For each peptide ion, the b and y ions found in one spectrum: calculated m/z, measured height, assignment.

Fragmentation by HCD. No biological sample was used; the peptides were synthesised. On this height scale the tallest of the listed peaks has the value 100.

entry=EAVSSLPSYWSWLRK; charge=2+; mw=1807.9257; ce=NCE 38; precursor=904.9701
# m/e  norm. int. [%]  assignment
201.087  56  b2
300.155  13  b3
303.214  5  y2
387.187  3  b4
416.298  5  y3
474.219  2  b5
563.296  1  y8++
602.377  5  y4
611.822  6  y9++
689.409  12  y5
875.489  13  y6
1038.552  6  y7
1125.584  9  y8
1222.637  100  y9
1335.721  7  y10
1422.753  9  y11
1509.785  12  y12
1608.853  1  y13
//

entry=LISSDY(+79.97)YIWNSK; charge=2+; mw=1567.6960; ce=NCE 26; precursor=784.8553
# m/e  norm. int. [%]  assignment
147.113  4  y1
227.175  44  b2
234.145  11  y2
314.207  12  b3
348.188  20  y3
516.266  4  b5
534.267  44  y4
584.739  6  y8++
628.255  7  y9++
647.351  12  y5
671.771  32  y10++
728.313  11  y11++
759.296  2  b6
810.414  12  y6
922.359  6  b7
1035.443  5  b8
1053.444  15  y7
1168.471  16  y8
1221.523  2  b9
1255.503  29  y9
1342.535  100  y10
1455.619  2  y11
//

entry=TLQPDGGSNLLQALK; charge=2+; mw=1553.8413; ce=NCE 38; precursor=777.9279
# m/e  norm. int. [%]  assignment
147.113  80  y1
215.139  100  b2
260.197  44  y2
331.234  43  y3
343.198  16  b3
459.293  41  y4
572.377  42  y5
606.833  45  y12++
612.299  5  b6
685.461  19  y6
799.504  16  y7
886.536  11  y8
943.557  15  y9
1000.579  57  y10
1115.605  61  y11
1212.658  87  y12
//

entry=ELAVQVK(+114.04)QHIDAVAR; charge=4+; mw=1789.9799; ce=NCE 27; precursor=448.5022
# m/e  norm. int. [%]  assignment
175.119  6  y1
243.134  5  b2
246.156  15  y2
314.171  5  b3
322.690  4  y6++
345.224  7  y3
384.548  14  y9+++
391.219  14  y7++
413.239  5  b4
416.262  21  y4
417.570  27  y10+++
455.249  35  y8++
460.257  26  y11+++
493.279  32  y12+++
516.958  15  y13+++
531.289  56  y5
576.318  78  y9++
625.852  100  y10++
644.373  24  y6
689.881  54  y11++
739.415  8  y12++
781.432  13  y7
909.490  6  y8
//

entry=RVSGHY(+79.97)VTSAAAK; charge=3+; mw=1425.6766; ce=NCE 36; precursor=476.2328
# m/e  norm. int. [%]  assignment
147.113  32  y1
218.150  21  y2
256.177  4  b2
269.148  51  b5++
289.187  11  y3
343.209  4  b3
360.224  7  y4
390.663  100  b6++
400.230  40  b4
440.197  50  b7++
447.256  11  y5
490.721  29  b8++
514.234  3  y9++
534.237  28  b9++
537.289  52  b5
542.745  1  y10++
548.304  21  y6
569.756  11  b10++
605.274  5  b11++
647.372  12  y7
780.319  9  b6
879.387  6  b7
890.402  8  y8
//

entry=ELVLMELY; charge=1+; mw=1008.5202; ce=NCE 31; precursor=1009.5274
# m/e  norm. int. [%]  assignment
182.081  7  y1
243.134  70  b2
295.165  16  y2
342.202  100  b3
455.286  43  b4
555.248  3  y4
586.327  17  b5
715.370  19  b6
//

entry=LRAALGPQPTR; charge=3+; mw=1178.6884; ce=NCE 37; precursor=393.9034
# m/e  norm. int. [%]  assignment
175.119  36  y1
187.113  5  y3++
270.192  8  b2
276.167  9  y2
299.669  2  y5++
341.230  8  b3
373.219  100  y3
412.267  30  b4
501.278  10  y4
525.351  14  b5
582.372  89  b6
598.331  5  y5
655.352  3  y6
//

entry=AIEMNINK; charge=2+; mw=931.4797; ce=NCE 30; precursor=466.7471
# m/e  norm. int. [%]  assignment
147.113  4  y1
185.128  38  b2
261.156  32  y2
314.171  5  b3
374.240  10  y3
488.283  16  y4
619.323  33  y5
672.339  2  b6
748.366  100  y6
861.450  3  y7
//

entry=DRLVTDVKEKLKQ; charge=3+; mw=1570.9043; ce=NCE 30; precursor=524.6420
# m/e  norm. int. [%]  assignment
147.076  18  y1
272.135  2  b2
275.171  7  y2
350.685  1  b6++
385.219  5  b3
387.248  19  y6++
388.255  5  y3
436.782  87  y7++
484.288  5  b4
494.295  1  y8++
516.350  6  y4
528.788  5  b9++
585.336  8  b5
592.835  5  b10++
645.393  20  y5
649.377  11  b11++
650.895  2  y11++
700.362  100  b6
713.425  14  b12++
773.488  7  y6
799.431  16  b7
927.526  2  b8
//

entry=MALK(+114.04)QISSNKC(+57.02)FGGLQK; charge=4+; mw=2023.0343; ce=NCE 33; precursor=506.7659
# m/e  norm. int. [%]  assignment
147.113  38  y1
203.085  30  b2
251.653  3  y5++
275.171  11  y2
279.657  4  b4++
316.169  10  b3
343.686  4  b5++
388.255  5  y3
405.202  3  y7++
445.277  7  y4
469.250  10  y8++
502.298  24  y5
526.271  14  y9++
558.307  9  b4
569.787  26  y10++
570.298  19  y14+++
607.993  9  y15+++
608.329  11  b10++
613.303  100  y11++
631.672  6  y16+++
649.367  32  y6
669.845  25  y12++
686.365  24  b5
733.875  14  y13++
809.397  45  y7
854.944  15  y14++
937.492  8  y8
1051.535  5  y9
1225.599  5  y11
//

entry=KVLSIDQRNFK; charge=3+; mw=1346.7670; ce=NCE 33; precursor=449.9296
# m/e  norm. int. [%]  assignment
147.113  29  y1
228.171  8  b2
294.181  10  y2
341.255  5  b3
346.696  90  y5++
404.209  15  y6++
408.224  7  y3
428.287  5  b4
460.751  25  y7++
504.267  90  y8++
527.804  3  b9++
560.809  100  y9++
601.338  7  b10++
610.343  37  y10++
656.398  8  b6
692.384  75  y5
807.411  76  y6
920.495  31  y7
1007.527  85  y8
1120.611  8  y9
//

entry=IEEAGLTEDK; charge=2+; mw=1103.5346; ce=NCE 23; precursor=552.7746
# m/e  norm. int. [%]  assignment
147.113  2  y1
243.134  71  b2
262.140  4  y2
372.177  14  b3
391.182  3  y3
431.711  2  y8++
443.214  8  b4
492.230  11  y4
496.233  3  y9++
500.235  2  b5
605.314  4  y5
613.319  3  b6
662.336  25  y6
733.373  26  y7
843.409  1  b8
862.415  100  y8
991.458  28  y9
//

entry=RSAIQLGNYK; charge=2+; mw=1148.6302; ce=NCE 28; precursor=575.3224
# m/e  norm. int. [%]  assignment
147.113  33  y1
278.664  7  b5++
310.176  39  y2
315.178  4  b3
335.206  7  b6++
363.716  3  b7++
420.738  4  b8++
424.219  7  y3
428.262  20  b4
481.241  25  y4
502.270  14  b9++
556.320  44  b5
594.325  16  y5
669.404  40  b6
722.383  10  y6
726.426  33  b7
840.469  100  b8
993.536  8  y9
1003.532  48  b9
//

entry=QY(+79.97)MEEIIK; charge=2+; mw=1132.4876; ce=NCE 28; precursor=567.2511
# m/e  norm. int. [%]  assignment
147.113  100  y1
260.197  95  y2
372.096  11  b2
373.281  44  y3
502.324  52  y4
503.136  3  b3
503.222  6  y7++
631.366  49  y5
632.179  6  b4
761.221  15  b5
762.407  59  y6
874.305  14  b6
987.389  3  b7
1005.436  23  y7
//